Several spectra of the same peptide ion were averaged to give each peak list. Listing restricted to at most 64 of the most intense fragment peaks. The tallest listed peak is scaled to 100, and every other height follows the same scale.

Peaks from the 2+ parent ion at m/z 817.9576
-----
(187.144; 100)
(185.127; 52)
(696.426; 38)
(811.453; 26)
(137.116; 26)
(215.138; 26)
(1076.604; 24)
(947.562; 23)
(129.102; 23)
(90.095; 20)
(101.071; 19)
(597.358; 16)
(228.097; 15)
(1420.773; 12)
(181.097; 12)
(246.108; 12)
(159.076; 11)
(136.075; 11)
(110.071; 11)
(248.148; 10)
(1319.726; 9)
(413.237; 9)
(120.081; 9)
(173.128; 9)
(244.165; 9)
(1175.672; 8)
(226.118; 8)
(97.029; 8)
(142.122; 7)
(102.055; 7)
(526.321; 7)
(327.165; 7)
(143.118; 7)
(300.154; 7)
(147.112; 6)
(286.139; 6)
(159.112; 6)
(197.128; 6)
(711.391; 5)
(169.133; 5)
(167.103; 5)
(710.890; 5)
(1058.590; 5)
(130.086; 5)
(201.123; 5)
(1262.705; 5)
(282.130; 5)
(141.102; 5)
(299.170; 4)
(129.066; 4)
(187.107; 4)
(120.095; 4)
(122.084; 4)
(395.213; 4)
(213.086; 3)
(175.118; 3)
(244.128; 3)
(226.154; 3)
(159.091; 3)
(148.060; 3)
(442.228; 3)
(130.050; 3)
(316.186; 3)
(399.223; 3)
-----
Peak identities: 185.127: y1, 300.154: y2, 413.237: y3, 526.321: y4, 597.358: y5, 696.426: y6, 811.453: y7, 947.562: y8, 1076.604: y9, 1175.672: y10, 1262.705: y11, 1319.726: y12, 1420.773: y13, 710.890: y13²⁺, 215.138: b2, 316.186: b3, 1058.590: y9-H2O, 197.128: b2-H2O, 442.228: b5-H2O, 187.144: a2, 159.076: internal-TG, 159.112: internal-SV-CO, 187.107: internal-SV, 226.118: internal-GSV-H2O, 228.097: internal-TGS-H2O, 244.128: internal-GSV, 246.108: internal-TGS, 286.139: internal-DVA, 399.223: internal-DVAI, 102.055: imm(E), 711.391: y13²⁺ isotope
Ranking:
1) TITGSVEK[+8.0142]DVAIIDR[+10.0083] - very strong
Molecular formula: C57[13C]12H121N13[15N]6O25 | Calculated mass: 1633.9006 Da | Source protein: Isoaspartyl dipeptidase (iadA, P39377) | Location: 143-157

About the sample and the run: The origin of the sample is Escherichia coli. Fragment ions were generated by HCD.